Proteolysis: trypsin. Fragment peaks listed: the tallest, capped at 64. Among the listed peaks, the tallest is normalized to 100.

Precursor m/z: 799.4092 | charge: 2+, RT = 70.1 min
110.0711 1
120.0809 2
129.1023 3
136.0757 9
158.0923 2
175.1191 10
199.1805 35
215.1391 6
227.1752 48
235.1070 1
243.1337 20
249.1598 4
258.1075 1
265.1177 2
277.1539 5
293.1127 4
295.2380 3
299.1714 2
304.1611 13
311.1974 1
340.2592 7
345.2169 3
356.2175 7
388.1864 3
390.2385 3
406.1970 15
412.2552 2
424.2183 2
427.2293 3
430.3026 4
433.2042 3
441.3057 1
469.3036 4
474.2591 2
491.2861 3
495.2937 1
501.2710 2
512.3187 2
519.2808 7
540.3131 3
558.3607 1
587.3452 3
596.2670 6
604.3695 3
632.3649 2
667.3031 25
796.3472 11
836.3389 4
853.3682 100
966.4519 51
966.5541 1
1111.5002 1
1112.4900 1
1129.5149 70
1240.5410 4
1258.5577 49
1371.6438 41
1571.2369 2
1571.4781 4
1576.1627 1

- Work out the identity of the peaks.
  y1 at 175.1191; y2 at 304.1611; y3 at 433.2042; y4 at 596.2670; y5 at 667.3031; y6 at 796.3472; y7 at 853.3682; y8 at 966.4519; y9 at 1129.5149; y10 at 1258.5577; y11 at 1371.6438; b2 at 227.1752; b3 at 340.2592; b4 at 469.3036; b5 at 632.3649; y1-NH3 at 158.0923; y7-NH3 at 836.3389; y9-H2O at 1111.5002; y9-NH3 at 1112.4900; y10-H2O at 1240.5410; a2 at 199.1805; a4 at 441.3057; a5 at 604.3695; internal-LE-CO at 215.1391; internal-AY at 235.1070; internal-LE at 243.1337; internal-YL-CO at 249.1598; internal-GEA at 258.1075; internal-EY-CO at 265.1177; internal-YL at 277.1539; internal-EY at 293.1127; internal-LLE at 356.2175; internal-LEY-H2O at 388.1864; internal-LEY at 406.1970; internal-LLEY at 519.2808; imm(Y) at 136.0757

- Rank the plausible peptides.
  LLLEYLGEAYEER
Certainty: near certain, 99%
Other contenders: -

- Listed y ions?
  y1, y2, y3, y4, y5, y6, y7, y8, y9, y10 and y11.